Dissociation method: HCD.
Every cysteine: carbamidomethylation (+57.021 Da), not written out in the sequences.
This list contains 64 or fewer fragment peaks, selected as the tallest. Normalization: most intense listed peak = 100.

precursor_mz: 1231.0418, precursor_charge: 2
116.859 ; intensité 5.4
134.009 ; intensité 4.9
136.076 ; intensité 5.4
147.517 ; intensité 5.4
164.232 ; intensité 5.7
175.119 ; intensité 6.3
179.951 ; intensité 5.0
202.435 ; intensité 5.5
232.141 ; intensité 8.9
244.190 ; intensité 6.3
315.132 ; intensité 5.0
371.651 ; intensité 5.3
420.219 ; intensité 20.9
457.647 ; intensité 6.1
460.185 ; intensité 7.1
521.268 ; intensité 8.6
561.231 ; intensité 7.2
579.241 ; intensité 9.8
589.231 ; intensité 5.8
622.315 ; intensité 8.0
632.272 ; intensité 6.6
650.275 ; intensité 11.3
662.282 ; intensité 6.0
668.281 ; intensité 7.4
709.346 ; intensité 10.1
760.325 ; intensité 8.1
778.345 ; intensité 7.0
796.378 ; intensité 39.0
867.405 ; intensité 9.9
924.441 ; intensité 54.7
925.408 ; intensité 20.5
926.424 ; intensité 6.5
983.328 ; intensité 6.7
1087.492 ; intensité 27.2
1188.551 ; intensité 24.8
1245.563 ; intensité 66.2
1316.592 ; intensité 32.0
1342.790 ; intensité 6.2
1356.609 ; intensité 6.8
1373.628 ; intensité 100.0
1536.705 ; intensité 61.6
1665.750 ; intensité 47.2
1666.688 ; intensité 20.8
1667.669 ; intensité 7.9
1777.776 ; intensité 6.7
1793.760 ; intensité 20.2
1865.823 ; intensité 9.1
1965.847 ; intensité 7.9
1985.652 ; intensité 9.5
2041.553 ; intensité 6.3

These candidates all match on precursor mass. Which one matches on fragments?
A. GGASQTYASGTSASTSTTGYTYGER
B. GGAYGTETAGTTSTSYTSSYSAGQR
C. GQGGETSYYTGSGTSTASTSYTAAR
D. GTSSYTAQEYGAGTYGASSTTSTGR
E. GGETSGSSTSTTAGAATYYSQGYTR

Answer D: GTSSYTAQEYGAGTYGASSTTSTGR.

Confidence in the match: 0.99
Fragment assignments: y15+ 1373.628; y13+ 1245.563; y16+ 1536.705; y10+ 924.441; y17+ 1665.750; y8+ 796.378; y14+ 1316.592; y11+ 1087.492; y12+ 1188.551; y4+ 420.219; b9+ 925.408; y18+ 1793.760; b7-H2O+ 650.275; y7+ 709.346; y9+ 867.405; b6-H2O+ 579.241; y2+ 232.141; y5+ 521.268; y16-NH3++ 760.325; y6+ 622.315; y20+ 1965.847; b7+ 668.281; b8-H2O+ 778.345; y15-NH3+ 1356.609; y1+ 175.119; immonium Y 136.076; b4-H2O+ 315.132